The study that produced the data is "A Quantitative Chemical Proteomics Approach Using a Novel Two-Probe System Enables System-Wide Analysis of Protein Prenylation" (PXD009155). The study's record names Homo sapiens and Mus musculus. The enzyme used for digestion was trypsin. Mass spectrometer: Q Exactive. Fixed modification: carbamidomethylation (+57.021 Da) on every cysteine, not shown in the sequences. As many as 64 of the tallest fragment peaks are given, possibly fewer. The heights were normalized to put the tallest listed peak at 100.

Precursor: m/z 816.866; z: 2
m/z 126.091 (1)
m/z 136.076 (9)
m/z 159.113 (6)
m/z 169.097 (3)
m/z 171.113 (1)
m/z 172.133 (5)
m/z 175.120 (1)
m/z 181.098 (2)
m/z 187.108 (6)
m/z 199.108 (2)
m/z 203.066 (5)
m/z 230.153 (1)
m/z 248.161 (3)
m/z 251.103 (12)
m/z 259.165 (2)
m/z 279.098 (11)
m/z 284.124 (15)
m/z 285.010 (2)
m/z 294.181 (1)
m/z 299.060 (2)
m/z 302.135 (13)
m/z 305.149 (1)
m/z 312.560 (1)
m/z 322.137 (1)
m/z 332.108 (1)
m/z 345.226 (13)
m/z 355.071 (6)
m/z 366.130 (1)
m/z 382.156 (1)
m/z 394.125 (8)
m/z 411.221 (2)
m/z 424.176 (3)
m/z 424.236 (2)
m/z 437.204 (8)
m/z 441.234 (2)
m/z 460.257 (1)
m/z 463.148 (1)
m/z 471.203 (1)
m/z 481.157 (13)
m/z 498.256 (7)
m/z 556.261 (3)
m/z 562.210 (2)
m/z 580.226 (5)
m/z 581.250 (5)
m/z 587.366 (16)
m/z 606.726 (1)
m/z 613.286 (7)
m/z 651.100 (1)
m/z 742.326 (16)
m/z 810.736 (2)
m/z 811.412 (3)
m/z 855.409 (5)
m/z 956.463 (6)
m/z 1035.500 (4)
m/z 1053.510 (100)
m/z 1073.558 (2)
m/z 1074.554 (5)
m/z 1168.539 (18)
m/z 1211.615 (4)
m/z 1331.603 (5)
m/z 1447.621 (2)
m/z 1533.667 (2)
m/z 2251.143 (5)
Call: VSDYDPTIEDSYTK (firm)
Modifications: none
Theoretical neutral mass: 1631.7203 Da
Explained intensity: 75%
Measured neutral mass: 1631.717 Da
Cleavage: one end was not made by the enzyme
Order taken from the database: T13-K14
Ions assigned: 136.076 (imm Y), 159.113 (a2), 169.097 (b2-H2O), 171.113 (internal PT-CO), 181.098 (internal PT-H2O), 187.108 (b2), 199.108 (internal PT), 203.066 (internal SD), 230.153 (y2-H2O), 248.161 (y2), 251.103 (internal SY), 279.098 (internal DY), 284.124 (b3-H2O), 302.135 (b3), 332.108 (internal EDS), 366.130 (internal SDY), 394.125 (internal DYD), 411.221 (y3), 441.234 (internal PTIE), 481.157 (internal SDYD), 498.256 (y4), 556.261 (internal PTIED), 562.210 (b5-H2O), 580.226 (b5), 613.286 (y5), 742.326 (y6), 855.409 (y7), 956.463 (y8), 1035.500 (y9-H2O), 1053.510 (y9), 1168.539 (y10), 1331.603 (y11), 1533.667 (y13)